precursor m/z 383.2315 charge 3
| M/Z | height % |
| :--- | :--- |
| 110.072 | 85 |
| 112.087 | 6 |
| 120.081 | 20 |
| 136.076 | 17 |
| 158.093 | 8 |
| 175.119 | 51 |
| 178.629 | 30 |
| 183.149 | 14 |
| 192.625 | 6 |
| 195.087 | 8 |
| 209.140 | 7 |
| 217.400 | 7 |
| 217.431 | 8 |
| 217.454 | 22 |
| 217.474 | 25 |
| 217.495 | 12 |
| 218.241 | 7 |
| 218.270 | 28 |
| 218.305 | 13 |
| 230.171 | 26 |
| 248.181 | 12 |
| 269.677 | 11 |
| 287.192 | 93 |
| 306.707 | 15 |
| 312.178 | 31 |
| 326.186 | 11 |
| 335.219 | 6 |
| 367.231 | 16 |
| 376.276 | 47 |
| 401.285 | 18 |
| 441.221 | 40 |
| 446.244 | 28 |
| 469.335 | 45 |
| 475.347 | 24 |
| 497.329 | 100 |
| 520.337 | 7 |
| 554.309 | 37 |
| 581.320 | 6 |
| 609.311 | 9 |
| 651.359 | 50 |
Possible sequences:
1) (tmt)-GPLPLEHR [0.99]
Modified residues: a TMT 6/10/11-plex tag on the N-terminus
Precursor error: +1.3 ppm
Bond coverage: 6 of 7
Protein match: Pituitary homeobox 2 (Pitx2, Q9R0W1)
Protein positions: 6-13
Protein's organism: Rattus norvegicus
Precursor neutral mass: 1146.673 Da
Stretches of unproven order: P2-L3
Fragment matches: 497.329 is b3, 287.192 is b1, 110.072 is imm H, 175.119 is y1, 651.359 is y5, 469.335 is a3, 441.221 is y3, 554.309 is y4, 312.178 is y2, 230.171 is cleaved tag, 326.186 is y5++, 158.093 is y1-NH3, 112.087 is imm R-NH3

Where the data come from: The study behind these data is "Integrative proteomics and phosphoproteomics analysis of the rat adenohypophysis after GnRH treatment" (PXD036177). This one is from Rattus norvegicus. Recorded for this sample: material: adenohypophysis; multiplexed conditions: negative control and GnRH (gonadorelin) treated. The proteins underwent trypsin digestion. These are HCD spectra acquired on Q Exactive HF.